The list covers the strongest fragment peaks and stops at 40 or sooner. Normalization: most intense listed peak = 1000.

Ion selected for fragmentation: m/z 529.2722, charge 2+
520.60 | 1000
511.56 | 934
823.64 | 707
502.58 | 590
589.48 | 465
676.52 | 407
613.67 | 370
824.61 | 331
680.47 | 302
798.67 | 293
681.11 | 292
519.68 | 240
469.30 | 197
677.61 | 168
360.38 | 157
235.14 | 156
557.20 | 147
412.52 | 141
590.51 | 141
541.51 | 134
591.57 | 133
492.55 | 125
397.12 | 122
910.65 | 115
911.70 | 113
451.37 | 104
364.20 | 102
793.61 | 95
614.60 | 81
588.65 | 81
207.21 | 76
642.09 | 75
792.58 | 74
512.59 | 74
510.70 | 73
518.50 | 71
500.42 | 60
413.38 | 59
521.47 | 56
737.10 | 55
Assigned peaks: {"y4": 492.55, "y5 +P": 589.48, "y6 +S": 676.52, "y7 +F": 823.64, "y7++": 412.52, "y8 +S": 910.65, "b2 +FS": 235.14, "b4 +FS": 469.30, "b3-H2O": 364.20, "b4-H2O": 451.37, "b7-H2O": 792.58, "a2": 207.21, "precursor-H2O++": 520.60, "y5 M+1": 590.51, "y6 M+1": 677.61, "y7 M+1": 824.61}
Proposed peptide: FSFSPPFTK
Posterior probability: 99%
Formula: C53H72N10O13; Calculated monoisotopic mass: 1056.5280 Da; Error: +1.7 ppm; Intensity explained: 48%; Bonds covered: 5 of 8; Precursor neutral mass: 1056.530 Da; Residues whose order the peaks leave open: P6-K9

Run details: Organism of origin: Selaginella moellendorffii. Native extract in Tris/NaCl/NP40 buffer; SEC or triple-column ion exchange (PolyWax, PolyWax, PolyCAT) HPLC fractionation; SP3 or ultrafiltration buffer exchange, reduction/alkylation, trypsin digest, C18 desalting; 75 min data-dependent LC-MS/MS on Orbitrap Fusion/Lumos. Sample details: run type: fraction series; material: green tissue; extract: native protein extract, size exclusion chromatography; fraction: SEC fraction 20. Proteins were cut into peptides with trypsin. The spectra were recorded on Orbitrap Fusion Lumos. Expect fragment mass errors of up to 0.5 m/z.